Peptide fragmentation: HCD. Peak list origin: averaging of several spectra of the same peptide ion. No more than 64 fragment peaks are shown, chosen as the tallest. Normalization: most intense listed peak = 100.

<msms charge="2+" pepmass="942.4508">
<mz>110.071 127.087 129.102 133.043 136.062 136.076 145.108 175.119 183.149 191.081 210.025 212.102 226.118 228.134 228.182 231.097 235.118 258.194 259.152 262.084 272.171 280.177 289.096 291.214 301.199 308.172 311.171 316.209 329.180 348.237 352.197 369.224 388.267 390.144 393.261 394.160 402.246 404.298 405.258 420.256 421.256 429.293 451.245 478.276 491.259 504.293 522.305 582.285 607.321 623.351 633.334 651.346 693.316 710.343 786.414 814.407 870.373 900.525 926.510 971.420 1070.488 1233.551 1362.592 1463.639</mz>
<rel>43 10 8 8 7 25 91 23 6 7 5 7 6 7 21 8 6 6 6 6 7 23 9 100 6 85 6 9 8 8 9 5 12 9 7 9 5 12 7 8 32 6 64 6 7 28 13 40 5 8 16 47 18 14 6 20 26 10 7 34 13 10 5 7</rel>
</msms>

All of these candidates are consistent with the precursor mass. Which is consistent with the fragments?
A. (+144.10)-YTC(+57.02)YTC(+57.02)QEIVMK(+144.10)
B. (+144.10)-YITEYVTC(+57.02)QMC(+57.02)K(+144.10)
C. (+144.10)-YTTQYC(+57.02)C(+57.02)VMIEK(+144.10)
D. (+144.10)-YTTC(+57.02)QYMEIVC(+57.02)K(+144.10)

Pick B, (+144.10)-YITEYVTC(+57.02)QMC(+57.02)K(+144.10). The matched b and y ions number 2 for A, 15 for B, 3 for C and 3 for D.

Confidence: 0.99
Peak annotations:
| m/z | ion |
|---|---|
| 133.043 | immonium C(cam) |
| 136.076 | immonium Y |
| 145.108 | tag ion |
| 231.097 | int(TE) |
| 262.084 | int(TC(+57.02)) |
| 280.177 | a1 |
| 289.096 | int(C(+57.02)Q) |
| 291.214 | y1 |
| 308.172 | b1 |
| 390.144 | int(TC(+57.02)Q) |
| 393.261 | a2 |
| 394.160 | int(TEY) |
| 421.256 | b2 |
| 451.245 | y2 |
| 504.293 | b3-H2O |
| 522.305 | b3 |
| 582.285 | y3 |
| 623.351 | a4 |
| 633.334 | b4-H2O |
| 651.346 | b4 |
| 693.316 | y4-NH3 |
| 710.343 | y4 |
| 786.414 | a5 |
| 814.407 | b5 |
| 870.373 | y5 |
| 971.420 | y6 |
| 1070.488 | y7 |
| 1233.551 | y8 |
| 1362.592 | y9 |
| 1463.639 | y10 |